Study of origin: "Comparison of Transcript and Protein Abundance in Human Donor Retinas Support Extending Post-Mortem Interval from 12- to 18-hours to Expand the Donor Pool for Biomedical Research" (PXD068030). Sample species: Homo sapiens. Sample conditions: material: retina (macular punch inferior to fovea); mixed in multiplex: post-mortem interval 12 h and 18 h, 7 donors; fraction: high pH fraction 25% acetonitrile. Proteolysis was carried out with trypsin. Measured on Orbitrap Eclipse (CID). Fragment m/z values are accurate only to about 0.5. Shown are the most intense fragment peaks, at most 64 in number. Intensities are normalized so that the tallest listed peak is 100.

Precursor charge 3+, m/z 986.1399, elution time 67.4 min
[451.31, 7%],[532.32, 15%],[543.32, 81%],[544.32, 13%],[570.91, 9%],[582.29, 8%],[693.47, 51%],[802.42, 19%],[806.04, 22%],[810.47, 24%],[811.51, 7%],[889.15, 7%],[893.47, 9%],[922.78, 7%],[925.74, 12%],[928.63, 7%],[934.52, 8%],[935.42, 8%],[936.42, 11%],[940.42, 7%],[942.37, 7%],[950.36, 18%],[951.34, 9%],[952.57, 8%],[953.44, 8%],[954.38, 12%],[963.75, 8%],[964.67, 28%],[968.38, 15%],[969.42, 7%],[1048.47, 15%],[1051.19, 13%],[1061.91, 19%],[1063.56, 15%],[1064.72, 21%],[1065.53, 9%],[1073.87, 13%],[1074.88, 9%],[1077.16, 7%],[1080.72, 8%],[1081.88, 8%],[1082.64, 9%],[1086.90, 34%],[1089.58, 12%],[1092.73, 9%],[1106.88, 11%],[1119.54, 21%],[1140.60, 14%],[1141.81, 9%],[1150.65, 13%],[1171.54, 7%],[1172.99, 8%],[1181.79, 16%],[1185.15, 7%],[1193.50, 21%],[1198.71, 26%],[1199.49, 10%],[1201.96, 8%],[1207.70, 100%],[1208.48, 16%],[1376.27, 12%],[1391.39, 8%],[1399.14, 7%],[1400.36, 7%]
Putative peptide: (+304.21)-WSGQTAIC(+57.02)DNGAGYC(+57.02)SNPGIPIGTR
Confidence: good
Modified residues: a TMTpro tag on the N-terminus, carbamidomethylation on C8 and carbamidomethylation on C15
Calculated mass: 2955.3928 Da
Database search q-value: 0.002
From protein: Complement factor B (CFB, P00751)
Location: 151-175
Protein's organism: Homo sapiens
Observed mass: 2955.398 Da
Order not shown by the fragments: W1-A6, C8-Y14, C15-N17, P18-I20, P21-R25
Fragment ions: 543.32: y5; 810.47: y8; 1171.54: y11; 935.42: b6; 1048.47: b7; 893.47: b14++; 1073.87: b17++; 1207.70: b20++; 1198.71: b20-H2O++; 544.32: y5 isotope; 811.51: y8 isotope